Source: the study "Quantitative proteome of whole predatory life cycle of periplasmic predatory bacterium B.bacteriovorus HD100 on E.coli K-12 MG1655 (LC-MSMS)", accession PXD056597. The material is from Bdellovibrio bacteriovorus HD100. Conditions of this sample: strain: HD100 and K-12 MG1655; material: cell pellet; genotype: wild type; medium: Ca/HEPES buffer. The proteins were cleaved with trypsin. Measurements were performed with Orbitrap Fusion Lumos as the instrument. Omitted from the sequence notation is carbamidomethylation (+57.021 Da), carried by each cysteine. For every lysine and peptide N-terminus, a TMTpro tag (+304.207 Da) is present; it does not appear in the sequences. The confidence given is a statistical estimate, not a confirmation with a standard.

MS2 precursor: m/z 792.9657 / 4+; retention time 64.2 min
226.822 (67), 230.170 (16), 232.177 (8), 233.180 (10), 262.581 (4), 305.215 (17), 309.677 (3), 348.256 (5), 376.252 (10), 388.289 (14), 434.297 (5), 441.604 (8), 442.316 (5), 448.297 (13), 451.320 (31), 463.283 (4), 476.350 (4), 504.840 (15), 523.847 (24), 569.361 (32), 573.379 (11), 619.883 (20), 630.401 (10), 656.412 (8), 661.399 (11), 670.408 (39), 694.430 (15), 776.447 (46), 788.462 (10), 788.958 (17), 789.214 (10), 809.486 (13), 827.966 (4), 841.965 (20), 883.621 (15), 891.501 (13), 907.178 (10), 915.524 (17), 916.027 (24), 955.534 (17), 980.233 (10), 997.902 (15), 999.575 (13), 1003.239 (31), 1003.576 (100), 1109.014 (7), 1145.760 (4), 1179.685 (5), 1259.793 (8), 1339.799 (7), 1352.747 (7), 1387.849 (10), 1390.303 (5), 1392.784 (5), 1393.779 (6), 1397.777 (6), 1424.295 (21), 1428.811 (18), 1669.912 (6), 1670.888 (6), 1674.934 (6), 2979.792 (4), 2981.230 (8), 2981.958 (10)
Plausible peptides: {"ASKIETTPDMVQNVYKK": "99%"}
Mods: only the fixed ones; Error: -1.1 ppm; Backbone bonds with an ion: 15 of 16; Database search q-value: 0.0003; Source protein: Aconitate hydratase A (leuC, Q6MJJ3); Position in protein: 2-18; Observed mass: 3167.834 Da; Order taken from the database: P8-D9
Peak labels: 451.320 y1; 883.621 y2; 442.316 y2 2+; 523.847 y3 2+; 1145.760 y4; 573.379 y4 2+; 1259.793 y5; 630.401 y5 2+; 1387.849 y6; 694.430 y6 2+; 809.486 y8 2+; 915.524 y10 2+; 376.252 b1; 463.283 b2; 448.297 b3 2+; 504.840 b4 2+; 569.361 b5 2+; 619.883 b6 2+; 1339.799 b7; 670.408 b7 2+; 776.447 b9 2+; 841.965 b10 2+; 891.501 b11 2+; 955.534 b12 2+; 434.297 y1-NH3; 661.399 b7-H2O 2+; 348.256 a1; 788.462 p-H2O 4+; 305.215 whole tag; 916.027 y10 2+ 13C